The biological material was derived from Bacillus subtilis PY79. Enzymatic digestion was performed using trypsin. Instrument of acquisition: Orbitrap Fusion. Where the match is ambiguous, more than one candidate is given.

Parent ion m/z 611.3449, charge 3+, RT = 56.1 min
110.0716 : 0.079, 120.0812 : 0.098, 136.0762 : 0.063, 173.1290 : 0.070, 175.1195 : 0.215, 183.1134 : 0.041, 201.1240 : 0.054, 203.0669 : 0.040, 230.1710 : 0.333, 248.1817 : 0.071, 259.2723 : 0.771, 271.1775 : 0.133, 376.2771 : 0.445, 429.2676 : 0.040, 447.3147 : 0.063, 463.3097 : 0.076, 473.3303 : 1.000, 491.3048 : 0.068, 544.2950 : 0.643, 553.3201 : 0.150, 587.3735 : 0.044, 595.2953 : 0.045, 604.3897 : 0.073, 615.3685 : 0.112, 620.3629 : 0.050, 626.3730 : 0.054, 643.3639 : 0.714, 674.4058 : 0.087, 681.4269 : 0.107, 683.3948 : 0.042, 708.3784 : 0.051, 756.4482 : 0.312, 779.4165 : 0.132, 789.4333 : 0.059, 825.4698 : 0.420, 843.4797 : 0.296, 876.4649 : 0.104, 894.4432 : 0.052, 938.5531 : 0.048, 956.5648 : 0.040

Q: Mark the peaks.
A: 376.2771: y1, 473.3303: y2, 587.3735: y3, 674.4058: y4, 789.4333: y5, 876.4649: y6, 429.2676: b2, 544.2950: b3, 643.3639: b4, 756.4482: b5, 843.4797: b6, 956.5648: b7, 825.4698: b6-H2O, 938.5531: b7-H2O, 615.3685: a4, 173.1290: int. IS-CO, 183.1134: int. IS-H2O, 201.1240: int. IS, 203.0669: int. SD, 230.1710: tag ion

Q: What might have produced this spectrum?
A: [TMT6plex]-AQDVISLSDSNPK[TMT6plex] (confidence 99%)